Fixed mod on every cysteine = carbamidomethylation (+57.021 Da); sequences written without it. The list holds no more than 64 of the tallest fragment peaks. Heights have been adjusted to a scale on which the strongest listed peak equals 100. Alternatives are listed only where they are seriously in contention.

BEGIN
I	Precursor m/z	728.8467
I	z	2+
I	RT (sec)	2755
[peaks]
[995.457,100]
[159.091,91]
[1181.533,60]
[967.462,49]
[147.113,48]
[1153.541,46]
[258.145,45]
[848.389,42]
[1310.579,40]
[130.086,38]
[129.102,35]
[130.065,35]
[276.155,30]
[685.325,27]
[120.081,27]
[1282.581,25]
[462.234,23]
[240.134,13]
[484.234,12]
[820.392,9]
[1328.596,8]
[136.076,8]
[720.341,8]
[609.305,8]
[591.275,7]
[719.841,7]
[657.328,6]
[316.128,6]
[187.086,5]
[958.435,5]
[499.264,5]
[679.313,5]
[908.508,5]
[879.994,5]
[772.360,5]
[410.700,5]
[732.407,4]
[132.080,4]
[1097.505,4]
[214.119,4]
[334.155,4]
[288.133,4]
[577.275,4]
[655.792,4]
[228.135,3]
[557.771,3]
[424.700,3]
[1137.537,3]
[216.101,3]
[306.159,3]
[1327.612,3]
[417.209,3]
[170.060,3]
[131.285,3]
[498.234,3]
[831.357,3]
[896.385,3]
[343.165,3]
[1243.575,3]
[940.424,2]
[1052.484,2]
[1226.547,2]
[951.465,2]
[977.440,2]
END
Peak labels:
147.113: y1 +K
276.155: y2 +E
462.234: y3 +W
609.305: y4 +F
772.360: y5 +Y
958.435: y7 +GE
557.771: y8 2+ +R
1243.575: y9 +E
679.313: y10 2+ +N
214.119: b2 +VN
343.165: b3 +E
499.264: b4 +R
685.325: b6 +GE
848.389: b7 +Y
424.700: b7 2+
995.457: b8 +F
498.234: b8 2+
1181.533: b9 +W
591.275: b9 2+
1310.579: b10 +E
655.792: b10 2+
129.102: y1-H2O
130.086: y1-NH3
258.145: y2-H2O
940.424: y7-H2O
1097.505: y8-NH3
1226.547: y9-NH3
831.357: b7-NH3
977.440: b8-H2O
657.328: a6
820.392: a7
967.462: a8
1153.541: a9
1282.581: a10
719.841: prec-H2O 2+
720.341: prec-NH3 2+
288.133: internal-WE-CO
306.159: internal-FW-CO
316.128: internal-WE
334.155: internal-FW
120.081: immonium F
136.076: immonium Y
159.091: immonium W
Rank 1: VNERGEYFWEK (confidence 99%)
Elemental formula: C67H93N17O20 | Bond coverage: 9 of 10 | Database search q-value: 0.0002 | Precursor neutral mass: 1455.679 Da | Residues whose order the peaks leave open: G5-E6

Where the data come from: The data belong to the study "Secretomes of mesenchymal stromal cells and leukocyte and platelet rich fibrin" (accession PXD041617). Species of origin: Homo sapiens. Sample details: material: L-PRF conditioned medium; extract: conditioned medium, 3 kDa ultrafiltration. Enzymatic digestion was performed using trypsin. Instrument used: LTQ Orbitrap Elite. Fragmentation used: HCD.